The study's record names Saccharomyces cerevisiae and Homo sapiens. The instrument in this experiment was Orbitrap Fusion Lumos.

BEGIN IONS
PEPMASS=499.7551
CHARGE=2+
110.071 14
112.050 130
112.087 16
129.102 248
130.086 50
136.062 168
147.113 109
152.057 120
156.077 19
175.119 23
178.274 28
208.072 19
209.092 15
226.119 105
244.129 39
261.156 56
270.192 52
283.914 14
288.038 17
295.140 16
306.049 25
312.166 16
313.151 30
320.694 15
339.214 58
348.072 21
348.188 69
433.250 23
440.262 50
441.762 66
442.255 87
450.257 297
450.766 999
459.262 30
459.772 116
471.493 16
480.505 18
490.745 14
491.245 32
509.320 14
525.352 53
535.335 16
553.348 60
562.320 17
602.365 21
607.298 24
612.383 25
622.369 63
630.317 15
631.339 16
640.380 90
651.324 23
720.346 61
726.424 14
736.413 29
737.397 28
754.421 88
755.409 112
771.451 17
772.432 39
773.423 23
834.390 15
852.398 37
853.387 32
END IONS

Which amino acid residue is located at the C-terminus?
That is lysine (K).

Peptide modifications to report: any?
Yes (phosphorylation on S3).

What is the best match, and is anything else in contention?
RLS(ph)TISNK, 95%

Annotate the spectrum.
prec-H3PO4(2+) at 450.77, y1-H2O at 129.10, y1 at 147.11, b6-H3PO4 at 640.38, b7-H3PO4 at 754.42, y3 at 348.19, b6-H2O at 720.35, b5-H3PO4 at 553.35, b3-H3PO4 at 339.21, y2 at 261.16, b2 at 270.19, y1-NH3 at 130.09, b4-H3PO4 at 440.26, y2-NH3 at 244.13, b7 at 852.40, prec-NH3(2+) at 491.25, b7 13C at 853.39, b5 at 651.32, y5 at 562.32, y6-H3PO4 at 631.34, Imm-R-NH3 at 112.09, b6-H3PO4(2+) at 320.69, b7-H2O at 834.39, prec-H2O(2+) at 490.75

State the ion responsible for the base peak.
Ion: prec-H3PO4(2+). m/z: 450.766. Corresponds to the whole peptide after loss of phosphoric acid.

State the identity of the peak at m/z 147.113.
m/z 147.113, ion y1, the last residue (K), charge 1+.

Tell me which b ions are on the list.
b2, b5 and b7.